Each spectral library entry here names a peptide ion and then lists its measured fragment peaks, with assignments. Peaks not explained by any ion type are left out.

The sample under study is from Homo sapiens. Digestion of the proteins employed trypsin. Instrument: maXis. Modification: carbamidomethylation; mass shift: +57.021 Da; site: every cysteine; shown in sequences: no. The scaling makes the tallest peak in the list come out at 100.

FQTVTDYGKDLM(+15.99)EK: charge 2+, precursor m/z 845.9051
276.139	7	b2
359.173	4	b3-H2O
377.185	4	b3
437.172	1	TDYG internal
458.240	5	b4-H2O
476.250	2	b4
536.276	5	y4
559.298	2	b5-H2O
651.294	2	y5
692.328	1	b6
836.421	3	y7
836.896	6	prec-H2O++
837.409	19	prec-NH3++
935.493	2	y8-CH4SO
999.487	7	y8
1114.530	3	y9
1137.533	1	b10-H2O
1155.540	4	b10
1215.558	19	y10
1314.632	11	y11
1351.676	4	y12-CH4SO
1415.688	17	y12
1690.804	100	prec
Conf.: firm, 99%